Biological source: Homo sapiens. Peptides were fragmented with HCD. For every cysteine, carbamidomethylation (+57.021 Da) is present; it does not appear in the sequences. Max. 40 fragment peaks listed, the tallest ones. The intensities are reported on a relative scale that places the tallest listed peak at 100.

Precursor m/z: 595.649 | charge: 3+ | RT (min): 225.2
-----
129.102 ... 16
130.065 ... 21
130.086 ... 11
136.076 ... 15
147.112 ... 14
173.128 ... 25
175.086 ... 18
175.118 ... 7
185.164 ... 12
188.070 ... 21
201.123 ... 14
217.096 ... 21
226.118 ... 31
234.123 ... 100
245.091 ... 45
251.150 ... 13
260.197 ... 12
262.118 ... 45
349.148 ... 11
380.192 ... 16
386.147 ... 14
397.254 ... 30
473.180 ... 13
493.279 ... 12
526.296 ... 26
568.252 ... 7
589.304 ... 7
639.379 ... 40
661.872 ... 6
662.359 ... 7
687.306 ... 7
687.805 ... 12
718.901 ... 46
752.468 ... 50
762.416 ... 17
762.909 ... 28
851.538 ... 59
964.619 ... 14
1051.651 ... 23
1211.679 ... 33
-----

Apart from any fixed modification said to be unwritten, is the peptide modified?
No, there is none to report.

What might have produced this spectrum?
  NFSPQCSIVLLEHLK (prob. 0.99)

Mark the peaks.
y1-18 (129.102); y1-17 (130.086); y1 (147.112); int(SI-28) (173.128); int(SI) (201.123); int(PQ) (226.118); a2 (234.123); b2-17 (245.091); int(HL) (251.150); y2 (260.197); b2 (262.118); b3 (349.148); int(LEH) (380.192); int(PQC) (386.147); y3 (397.254); int(SPQC) (473.180); int(LLEH) (493.279); y4 (526.296); y5 (639.379); y12^2 (718.901); y6 (752.468); y13^2 (762.416); y7 (851.538); y8 (964.619); y9 (1051.651); y10 (1211.679)